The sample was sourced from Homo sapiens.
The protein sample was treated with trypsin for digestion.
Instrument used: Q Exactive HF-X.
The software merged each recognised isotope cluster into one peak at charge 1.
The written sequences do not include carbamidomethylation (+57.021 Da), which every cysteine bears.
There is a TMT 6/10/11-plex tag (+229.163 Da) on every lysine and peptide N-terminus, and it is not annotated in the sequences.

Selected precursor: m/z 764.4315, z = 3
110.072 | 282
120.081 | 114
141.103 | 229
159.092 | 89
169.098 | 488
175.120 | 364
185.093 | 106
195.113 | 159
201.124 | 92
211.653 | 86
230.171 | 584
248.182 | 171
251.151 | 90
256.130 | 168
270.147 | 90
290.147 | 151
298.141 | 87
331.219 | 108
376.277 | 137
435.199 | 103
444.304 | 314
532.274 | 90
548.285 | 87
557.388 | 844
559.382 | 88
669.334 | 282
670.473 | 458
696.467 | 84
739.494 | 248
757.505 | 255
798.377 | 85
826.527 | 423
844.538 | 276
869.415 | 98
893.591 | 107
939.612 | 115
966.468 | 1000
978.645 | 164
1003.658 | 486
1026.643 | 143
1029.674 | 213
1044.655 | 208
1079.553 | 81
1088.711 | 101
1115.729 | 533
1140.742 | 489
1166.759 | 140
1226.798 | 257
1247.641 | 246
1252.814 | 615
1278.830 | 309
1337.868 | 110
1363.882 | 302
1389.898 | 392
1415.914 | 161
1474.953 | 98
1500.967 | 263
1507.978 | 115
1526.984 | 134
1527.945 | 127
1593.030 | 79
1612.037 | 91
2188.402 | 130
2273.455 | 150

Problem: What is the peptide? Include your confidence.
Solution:
#1 TLLISSLSPALPAEHLEDR (secure, 99%)

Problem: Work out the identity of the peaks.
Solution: [(110.072, "imm. H"), (141.103, "int. PA-CO"), (169.098, "int. PA"), (175.120, "y_1+"), (185.093, "int. SP"), (201.124, "int. IS"), (230.171, "tag ion"), (251.151, "int. HL"), (256.130, "int. SPA"), (290.147, "y_2+"), (298.141, "int. PAE"), (331.219, "b_1+"), (435.199, "int. PAEH"), (444.304, "b_2+"), (532.274, "y_4+"), (548.285, "int. PAEHL"), (557.388, "b_3+"), (669.334, "y_5+"), (670.473, "b_4+"), (739.494, "b_5-H2O+"), (757.505, "b_5+"), (798.377, "y_6+"), (826.527, "b_6-H2O+"), (844.538, "b_6+"), (869.415, "y_7+"), (939.612, "b_7-H2O+"), (966.468, "y_8+"), (1026.643, "b_8-H2O+"), (1044.655, "b_8+"), (1079.553, "y_9+"), (1247.641, "y_11+")]

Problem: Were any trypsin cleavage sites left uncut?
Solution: Missed cleavages: none.

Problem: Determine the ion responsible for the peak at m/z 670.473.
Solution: Identity of m/z 670.473: b_4+ - the first 4 residues (TLLI), charge 1+.

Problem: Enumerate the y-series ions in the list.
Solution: y1, y2, y4, y5, y6, y7, y8, y9 and y11.